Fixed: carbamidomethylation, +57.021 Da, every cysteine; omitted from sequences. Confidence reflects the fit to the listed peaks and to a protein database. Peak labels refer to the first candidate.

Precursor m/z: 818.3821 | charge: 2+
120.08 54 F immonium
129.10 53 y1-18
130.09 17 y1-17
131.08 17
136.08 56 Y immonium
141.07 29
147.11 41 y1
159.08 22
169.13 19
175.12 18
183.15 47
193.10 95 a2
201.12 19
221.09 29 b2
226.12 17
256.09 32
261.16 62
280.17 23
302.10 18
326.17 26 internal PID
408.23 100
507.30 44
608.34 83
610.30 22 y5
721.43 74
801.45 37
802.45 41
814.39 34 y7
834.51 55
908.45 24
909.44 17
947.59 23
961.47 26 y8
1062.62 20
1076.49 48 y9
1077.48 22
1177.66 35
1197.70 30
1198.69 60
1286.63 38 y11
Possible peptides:
  GYEPIDFGFGGYWK [99%]
Chemical formula: C81H102N16O21
Error: +5.6 ppm
Bond coverage: 7 of 13
Source protein: Uncharacterized protein AT4g32930 (At4g32930, O82636)
Residues: 124-137
Observed mass: 1634.750 Da

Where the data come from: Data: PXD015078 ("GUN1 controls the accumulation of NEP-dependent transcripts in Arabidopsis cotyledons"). Organism of origin: Arabidopsis thaliana. Protease used: trypsin. The instrument was Q Exactive.